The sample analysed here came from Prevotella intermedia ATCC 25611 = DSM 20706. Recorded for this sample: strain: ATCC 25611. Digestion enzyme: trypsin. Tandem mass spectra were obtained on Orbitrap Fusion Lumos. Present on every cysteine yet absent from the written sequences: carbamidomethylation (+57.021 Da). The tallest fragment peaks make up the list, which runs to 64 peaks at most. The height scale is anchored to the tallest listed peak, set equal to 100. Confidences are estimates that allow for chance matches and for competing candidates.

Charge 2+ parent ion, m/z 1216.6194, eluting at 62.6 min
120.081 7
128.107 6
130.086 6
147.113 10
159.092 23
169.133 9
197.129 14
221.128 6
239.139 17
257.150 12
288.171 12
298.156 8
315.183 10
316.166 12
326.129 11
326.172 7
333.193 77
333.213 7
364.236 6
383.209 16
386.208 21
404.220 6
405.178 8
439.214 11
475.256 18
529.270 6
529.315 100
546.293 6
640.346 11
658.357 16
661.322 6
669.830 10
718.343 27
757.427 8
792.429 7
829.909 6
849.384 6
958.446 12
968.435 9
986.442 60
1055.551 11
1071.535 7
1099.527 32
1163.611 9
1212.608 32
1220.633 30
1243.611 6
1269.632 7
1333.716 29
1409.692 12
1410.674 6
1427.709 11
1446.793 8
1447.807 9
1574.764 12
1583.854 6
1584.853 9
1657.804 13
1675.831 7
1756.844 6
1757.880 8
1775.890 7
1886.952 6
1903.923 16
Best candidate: (ac)-ITFAADGMHIIGSAFTVEPVWK
Confidence: 80%
Could also be: nothing close
Measured neutral mass: 2431.224 Da
Fragment annotation: 120.081 imm(F), 128.107 a1, 130.086 y1-NH3, 147.113 y1, 159.092 imm(W), 169.133 int(PV-CO), 197.129 int(PV), 239.139 b2-H2O, 257.150 b2, 315.183 y2-H2O, 316.166 y2-NH3, 326.129 int(GMH), 326.172 int(VEP), 333.193 y2, 364.236 int(HII), 383.209 int(PVW), 386.208 b3-H2O, 404.220 b3, 405.178 int(FAAD), 439.214 int(GMHI), 475.256 b4, 529.315 y4, 546.293 b5, 640.346 y5-H2O, 658.357 y5, 661.322 b6, 669.830 b13-H2O++, 718.343 b7, 757.427 y6, 792.429 y14++, 849.384 b8, 958.446 a9, 968.435 b9-H2O, 986.442 b9, 1071.535 a10, 1099.527 b10, 1163.611 y10, 1212.608 b11, 1220.633 y11, 1269.632 b12, 1333.716 y12, 1409.692 b14-H2O, 1427.709 b14, 1446.793 y13, 1447.807 y13 M+1, 1574.764 b15, 1583.854 y14, 1584.853 y14 M+1, 1657.804 b16-H2O, 1675.831 b16, 1886.952 y17, 1903.923 b18